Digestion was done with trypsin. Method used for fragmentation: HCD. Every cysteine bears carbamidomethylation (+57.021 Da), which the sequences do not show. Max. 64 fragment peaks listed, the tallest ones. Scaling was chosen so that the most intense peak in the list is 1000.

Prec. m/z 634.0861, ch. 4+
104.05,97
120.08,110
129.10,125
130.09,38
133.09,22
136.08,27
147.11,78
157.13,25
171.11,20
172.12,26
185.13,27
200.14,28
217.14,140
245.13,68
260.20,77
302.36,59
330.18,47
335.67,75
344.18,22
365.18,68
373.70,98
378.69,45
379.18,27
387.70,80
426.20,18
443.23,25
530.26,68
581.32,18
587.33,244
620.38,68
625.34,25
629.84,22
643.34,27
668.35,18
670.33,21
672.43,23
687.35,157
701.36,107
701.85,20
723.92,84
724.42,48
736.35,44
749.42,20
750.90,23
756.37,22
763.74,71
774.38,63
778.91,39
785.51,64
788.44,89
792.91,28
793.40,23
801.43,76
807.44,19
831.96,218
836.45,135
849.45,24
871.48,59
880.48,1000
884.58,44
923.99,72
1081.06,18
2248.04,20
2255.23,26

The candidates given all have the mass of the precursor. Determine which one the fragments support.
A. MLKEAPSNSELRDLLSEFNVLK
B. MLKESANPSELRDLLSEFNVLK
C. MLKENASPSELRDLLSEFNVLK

The answer is MLKENASPSELRDLLSEFNVLK, option C. The matched b and y ions number 15 for A, 20 for B and 22 for C.

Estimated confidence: 99%
Matched peaks:
104.05 → Imm-M
120.08 → Imm-F
129.10 → y_1-H2O+
130.09 → y_1-NH3+
147.11 → y_1+
217.14 → a_2+
245.13 → b_2+
260.20 → y_2+
335.67 → b_6-NH3++
344.18 → b_6++
378.69 → b_7-H2O++
379.18 → b_7-NH3++
387.70 → b_7++
443.23 → internal KENA
587.33 → y_15+++
620.38 → y_5+
629.84 → precursor-NH3++++
670.33 → b_6-NH3+
687.35 → b_6+
723.92 → y_12++
736.35 → b_13++
749.42 → y_6+
756.37 → b_7-H2O+
763.74 → y_20+++
774.38 → b_7+
788.44 → y_13++
792.91 → b_14++
801.43 → y_21+++
831.96 → y_14++
836.45 → y_7+
849.45 → b_15++
871.48 → y_15-H2O++
880.48 → y_15++
923.99 → y_16++
1081.06 → y_19++